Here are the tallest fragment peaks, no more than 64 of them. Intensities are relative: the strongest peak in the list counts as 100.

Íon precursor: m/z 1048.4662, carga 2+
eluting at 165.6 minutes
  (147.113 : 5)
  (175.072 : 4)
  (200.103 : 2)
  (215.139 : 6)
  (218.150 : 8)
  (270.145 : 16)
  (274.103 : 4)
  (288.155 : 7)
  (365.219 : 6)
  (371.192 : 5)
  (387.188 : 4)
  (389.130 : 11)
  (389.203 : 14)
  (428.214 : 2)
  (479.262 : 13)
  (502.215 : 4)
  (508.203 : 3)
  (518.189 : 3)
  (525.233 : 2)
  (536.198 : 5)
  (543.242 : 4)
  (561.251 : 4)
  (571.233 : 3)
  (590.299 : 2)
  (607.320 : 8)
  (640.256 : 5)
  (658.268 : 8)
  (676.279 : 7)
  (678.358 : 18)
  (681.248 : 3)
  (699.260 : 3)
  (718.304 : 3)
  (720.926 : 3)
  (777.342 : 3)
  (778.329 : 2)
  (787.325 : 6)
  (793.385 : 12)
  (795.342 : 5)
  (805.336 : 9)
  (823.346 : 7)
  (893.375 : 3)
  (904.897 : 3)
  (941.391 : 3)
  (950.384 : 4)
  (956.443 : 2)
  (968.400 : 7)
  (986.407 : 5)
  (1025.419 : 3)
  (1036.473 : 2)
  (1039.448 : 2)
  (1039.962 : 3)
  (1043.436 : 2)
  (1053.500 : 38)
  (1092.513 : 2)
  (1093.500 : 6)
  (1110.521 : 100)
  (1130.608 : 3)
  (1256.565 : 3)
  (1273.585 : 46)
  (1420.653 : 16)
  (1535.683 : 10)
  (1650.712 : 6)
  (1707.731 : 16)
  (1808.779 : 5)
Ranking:
  SSLTGDDFYGPYDAQNFAK: 99%
Modifications: none | Molecular formula: C94H130N22O33 | Theoretical neutral mass: 2094.9171 Da | Error: +0.4 ppm | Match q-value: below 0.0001
Labelled peaks: {"1110.521": "y10", "1273.585": "y11", "1053.500": "y9", "678.358": "y6", "270.145": "b3-H2O", "1707.731": "y15", "1420.653": "y12", "389.203": "b4", "479.262": "y4", "793.385": "y7", "389.130": "int TGDD", "1535.683": "y13", "805.336": "b8-H2O", "607.320": "y5", "658.268": "b7-H2O", "218.150": "y2", "288.155": "b3", "968.400": "b9-H2O", "676.279": "b7", "823.346": "b8", "1650.712": "y14", "365.219": "y3", "215.139": "int LT", "1093.500": "y10-NH3", "1808.779": "y16", "147.113": "y1", "986.407": "b9", "371.192": "b4-H2O", "387.188": "int LTGD", "274.103": "int TGD", "561.251": "b6", "175.072": "b2", "543.242": "b6-H2O", "1025.419": "b10-H2O", "904.897": "y16++", "1039.962": "parent-NH3++", "1256.565": "y11-NH3", "1036.473": "y9-NH3", "428.214": "b5-H2O", "956.443": "y8", "1092.513": "y10-H2O", "1043.436": "b10", "200.103": "int AQ", "590.299": "y5-NH3"}

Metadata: Recorded for this sample: organism: Synechococcus; treatment: cyanophage infection. Protein cleavage by trypsin. The instrument in this experiment was Q Exactive; ions were fragmented by HCD.